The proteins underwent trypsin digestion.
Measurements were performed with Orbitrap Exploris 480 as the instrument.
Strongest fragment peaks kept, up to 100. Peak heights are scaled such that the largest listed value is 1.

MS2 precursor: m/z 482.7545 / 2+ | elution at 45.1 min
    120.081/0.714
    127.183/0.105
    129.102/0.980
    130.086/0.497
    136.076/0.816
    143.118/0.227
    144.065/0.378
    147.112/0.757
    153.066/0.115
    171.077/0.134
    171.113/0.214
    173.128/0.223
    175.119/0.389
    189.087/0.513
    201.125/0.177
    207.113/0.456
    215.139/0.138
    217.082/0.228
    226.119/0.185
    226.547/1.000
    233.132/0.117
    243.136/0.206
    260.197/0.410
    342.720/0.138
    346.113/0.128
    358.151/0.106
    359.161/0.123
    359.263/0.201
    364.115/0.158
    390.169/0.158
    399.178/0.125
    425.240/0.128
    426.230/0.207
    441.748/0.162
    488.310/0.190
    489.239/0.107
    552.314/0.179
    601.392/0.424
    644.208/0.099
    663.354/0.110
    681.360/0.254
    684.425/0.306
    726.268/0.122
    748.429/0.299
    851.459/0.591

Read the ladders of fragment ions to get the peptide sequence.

A neutral mass of 963.494 Da follows from the precursor at m/z 482.7545 with charge 2+.

y ions: C-terminus first, starting mass water plus a proton (19.018):
y1 147.112: +128.094 = K
y2 260.197: +113.085 = L/I
y3 359.263: +99.066 = V
y4 488.310: +129.047 = E
y5 601.392: +113.082 = L/I
y6 748.429: +147.037 = M(+15.99)
Gap between the last y ion and the whole peptide (MH+): 216.07 = a gap consistent with D + T, or E + S

b ladder (N-terminus first), start = proton (1.007):
b2 217.082: +216.075 = a gap consistent with D + T, or E + S
b3 364.115: +147.033 = M(+15.99)

That gives {216.075}M(ox)LEVLK; these steps do not settle the rest. Each L may be isoleucine.

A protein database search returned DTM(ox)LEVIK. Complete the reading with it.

216.075 = DT (calculated 216.075)
Whole peptide: calculated 963.495 Da, measured 963.494.

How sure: secure
Explained peaks:
  129.102 y1-H2O
  130.086 y1-NH3
  147.112 y1
  189.087 a2
  217.082 b2
  260.197 y2
  346.113 b3-H2O
  359.263 y3
  364.115 b3
  390.169 int. M(ox)LE
  425.240 y7 2+
  488.310 y4
  489.239 int. M(ox)LEV
  601.392 y5
  684.425 y6-CH4SO
  748.429 y6